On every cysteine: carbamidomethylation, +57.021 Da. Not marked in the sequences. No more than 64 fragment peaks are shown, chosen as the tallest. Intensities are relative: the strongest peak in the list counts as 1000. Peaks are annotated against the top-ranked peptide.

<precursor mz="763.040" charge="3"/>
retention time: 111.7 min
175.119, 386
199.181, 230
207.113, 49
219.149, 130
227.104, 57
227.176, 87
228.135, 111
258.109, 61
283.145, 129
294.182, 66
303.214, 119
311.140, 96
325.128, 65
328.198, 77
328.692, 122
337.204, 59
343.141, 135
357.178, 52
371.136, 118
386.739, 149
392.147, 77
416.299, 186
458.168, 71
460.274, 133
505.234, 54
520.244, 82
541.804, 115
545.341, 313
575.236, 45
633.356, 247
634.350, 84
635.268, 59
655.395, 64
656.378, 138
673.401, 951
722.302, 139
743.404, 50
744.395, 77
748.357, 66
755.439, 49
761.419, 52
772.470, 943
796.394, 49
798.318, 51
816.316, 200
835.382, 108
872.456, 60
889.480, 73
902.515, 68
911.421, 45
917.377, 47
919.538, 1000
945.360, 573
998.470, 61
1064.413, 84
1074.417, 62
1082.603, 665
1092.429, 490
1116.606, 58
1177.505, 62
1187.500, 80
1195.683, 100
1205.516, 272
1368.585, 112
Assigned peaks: no ion series assigned
Top candidate: not identified
Measured neutral mass: 2286.098 Da

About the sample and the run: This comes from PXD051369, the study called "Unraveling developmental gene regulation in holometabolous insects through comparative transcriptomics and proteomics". Biological source: Bombyx mori. Sample conditions: material: whole animal; time: pupa, day 3 post-pupation; stage: pupa. Proteins were proteolysed with trypsin. Spectra were acquired by HCD fragmentation; the instrument was Orbitrap Exploris 480.